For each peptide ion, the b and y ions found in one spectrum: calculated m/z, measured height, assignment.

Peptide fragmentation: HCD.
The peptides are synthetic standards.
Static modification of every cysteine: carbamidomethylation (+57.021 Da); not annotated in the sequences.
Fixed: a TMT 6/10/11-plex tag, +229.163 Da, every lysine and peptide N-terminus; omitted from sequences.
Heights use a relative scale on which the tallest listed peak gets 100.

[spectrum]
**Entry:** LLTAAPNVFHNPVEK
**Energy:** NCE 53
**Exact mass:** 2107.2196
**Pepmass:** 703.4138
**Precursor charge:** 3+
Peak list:
	(628.423;100) [b4]
	(343.254;87) [b1]
	(557.386;83) [b3]
	(699.460;81) [b5]
	(456.338;58) [b2]
	(376.276;36) [y1]
	(505.318;27) [y2]
	(701.440;22) [y4]
	(910.556;14) [b7]
	(604.387;8) [y3]
	(815.482;3) [y5]
	(796.513;1) [b6]

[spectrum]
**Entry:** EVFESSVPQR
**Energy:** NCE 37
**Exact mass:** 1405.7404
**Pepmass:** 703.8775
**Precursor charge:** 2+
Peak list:
	(359.213;100) [b1]
	(908.456;94) [b6]
	(175.119;67) [y1]
	(673.363;65) [y6]
	(458.281;60) [b2]
	(400.230;59) [y3]
	(1048.542;57) [y9]
	(734.392;54) [b4]
	(949.474;49) [y8]
	(821.424;47) [b5]
	(605.350;42) [b3]
	(1007.525;30) [b7]
	(802.405;25) [y7]
	(499.299;14) [y4]
	(1232.636;14) [b9]
	(586.331;12) [y5]
	(303.178;5) [y2]

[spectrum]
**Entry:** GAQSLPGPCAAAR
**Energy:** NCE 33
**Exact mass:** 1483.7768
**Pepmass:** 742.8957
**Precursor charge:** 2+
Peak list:
	(686.403;100) [b5]
	(799.388;80) [y8]
	(573.319;49) [b4]
	(175.119;43) [y1]
	(486.287;29) [b3]
	(358.229;27) [b2]
	(287.192;16) [b1]
	(999.504;12) [y10]
	(840.478;10) [b7]
	(912.472;9) [y9]
	(702.335;7) [y7]
	(1127.563;7) [y11]
	(388.230;6) [y4]
	(645.314;6) [y6]
	(246.156;5) [y2]
	(317.193;5) [y3]
	(1310.672;5) [b12]
	(1198.600;4) [y12]
	(1239.635;3) [b11]
	(1168.598;2) [b10]
	(400.198;1) [y8++]
	(548.261;1) [y5]

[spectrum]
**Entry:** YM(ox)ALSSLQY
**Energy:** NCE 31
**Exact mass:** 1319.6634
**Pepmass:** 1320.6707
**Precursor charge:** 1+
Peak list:
	(724.390;100) [b4]
	(898.454;88) [b6]
	(611.306;84) [b3]
	(393.234;82) [b1]
	(811.422;67) [b5]
	(1139.597;60) [b8]
	(1011.538;56) [b7]
	(540.269;54) [b2]
	(310.140;9) [y2]
	(423.224;5) [y3]
	(781.409;5) [y7]

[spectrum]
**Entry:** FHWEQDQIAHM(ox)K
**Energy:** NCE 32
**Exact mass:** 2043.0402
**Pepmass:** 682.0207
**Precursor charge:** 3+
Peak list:
	(600.785;100) [b7++]
	(660.370;58) [y3]
	(536.756;52) [b6++]
	(376.276;40) [y1]
	(1072.505;30) [b6]
	(330.689;28) [y3++]
	(657.327;28) [b8++]
	(514.298;26) [b2]
	(523.311;26) [y2]
	(731.407;26) [y4]
	(692.846;21) [b9++]
	(829.419;19) [b4]
	(1384.685;18) [b9]
	(479.243;17) [b5++]
	(366.207;16) [y4++]
	(1200.564;15) [b7]
	(377.239;14) [b1]
	(415.213;13) [b4++]
	(761.375;13) [b10++]
	(1313.648;12) [b8]
	(700.377;11) [b3]
	(834.412;8) [y11++]
	(765.882;7) [y10++]
	(957.478;7) [b5]
	(422.749;6) [y5++]
	(486.779;6) [y6++]
	(350.692;4) [b3++]
	(544.292;3) [y7++]
	(608.321;3) [y8++]
	(972.550;2) [y6]
	(257.652;1) [b2++]

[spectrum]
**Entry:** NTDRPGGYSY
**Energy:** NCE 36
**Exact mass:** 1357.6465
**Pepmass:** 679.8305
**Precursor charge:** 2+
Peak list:
	(799.373;100) [y7]
	(560.288;95) [b3]
	(643.272;52) [y6]
	(269.113;41) [y2]
	(589.294;28) [b9++]
	(1015.448;27) [y9]
	(182.081;25) [y1]
	(344.213;25) [b1]
	(716.389;15) [b4]
	(545.778;13) [b8++]
	(914.400;13) [y8]
	(445.261;11) [b2]
	(464.246;10) [b7++]
	(435.735;4) [b6++]
	(927.485;4) [b7]
	(432.177;3) [y3]
	(407.224;2) [b5++]